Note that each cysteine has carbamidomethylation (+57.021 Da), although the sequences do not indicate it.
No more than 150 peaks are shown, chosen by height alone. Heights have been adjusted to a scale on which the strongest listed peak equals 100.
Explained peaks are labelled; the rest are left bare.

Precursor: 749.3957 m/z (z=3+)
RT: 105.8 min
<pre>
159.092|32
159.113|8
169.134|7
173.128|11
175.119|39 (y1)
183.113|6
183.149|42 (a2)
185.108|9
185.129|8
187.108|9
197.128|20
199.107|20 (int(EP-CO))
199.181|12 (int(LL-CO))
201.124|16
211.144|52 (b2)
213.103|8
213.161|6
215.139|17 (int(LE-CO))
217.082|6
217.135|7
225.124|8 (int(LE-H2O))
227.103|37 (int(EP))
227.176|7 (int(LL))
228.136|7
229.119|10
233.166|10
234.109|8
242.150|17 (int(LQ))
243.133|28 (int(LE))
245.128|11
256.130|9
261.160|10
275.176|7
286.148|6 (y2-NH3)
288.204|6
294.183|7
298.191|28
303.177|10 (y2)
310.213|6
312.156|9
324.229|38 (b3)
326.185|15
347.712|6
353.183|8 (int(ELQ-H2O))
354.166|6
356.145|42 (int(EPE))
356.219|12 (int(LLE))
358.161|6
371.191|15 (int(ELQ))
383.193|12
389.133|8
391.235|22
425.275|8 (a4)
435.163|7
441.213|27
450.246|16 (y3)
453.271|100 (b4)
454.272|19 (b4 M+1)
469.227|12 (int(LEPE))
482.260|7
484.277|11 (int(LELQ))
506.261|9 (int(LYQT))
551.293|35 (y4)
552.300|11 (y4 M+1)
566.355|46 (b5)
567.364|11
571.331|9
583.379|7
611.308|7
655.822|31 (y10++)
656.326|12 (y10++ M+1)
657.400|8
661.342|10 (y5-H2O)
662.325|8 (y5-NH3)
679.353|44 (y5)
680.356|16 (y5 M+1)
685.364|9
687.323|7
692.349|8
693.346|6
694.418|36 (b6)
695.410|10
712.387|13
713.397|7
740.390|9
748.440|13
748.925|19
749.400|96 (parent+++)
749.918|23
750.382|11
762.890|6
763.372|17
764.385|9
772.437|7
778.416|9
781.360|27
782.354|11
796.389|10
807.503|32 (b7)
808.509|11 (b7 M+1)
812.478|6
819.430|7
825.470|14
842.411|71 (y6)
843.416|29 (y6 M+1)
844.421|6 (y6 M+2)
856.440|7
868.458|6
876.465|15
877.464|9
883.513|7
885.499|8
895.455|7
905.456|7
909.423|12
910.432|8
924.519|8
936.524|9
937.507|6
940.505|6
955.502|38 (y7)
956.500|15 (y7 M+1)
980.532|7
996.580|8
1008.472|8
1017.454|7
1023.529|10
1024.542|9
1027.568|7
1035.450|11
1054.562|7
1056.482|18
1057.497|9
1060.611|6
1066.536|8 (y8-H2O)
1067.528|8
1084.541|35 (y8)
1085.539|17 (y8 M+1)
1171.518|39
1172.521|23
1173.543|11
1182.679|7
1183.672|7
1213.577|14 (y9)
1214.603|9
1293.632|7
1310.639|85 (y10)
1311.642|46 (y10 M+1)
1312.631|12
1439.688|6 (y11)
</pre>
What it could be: {"[Delta:H(2)C(2)]-ALLELQLEPEELYQTFQR": "possible", "[Delta:H(2)C(2)]-ALLELQLEPEEIYQTFQR": "possible"}
The I/L forms fit the peaks equally well.

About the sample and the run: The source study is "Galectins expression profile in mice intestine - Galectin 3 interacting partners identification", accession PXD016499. In terms of species, the sample is from Mus musculus. Experimental condition: strain: C57BL/6; material: jejunum enterocytes. Protease: trypsin. Which fragmentation method? HCD.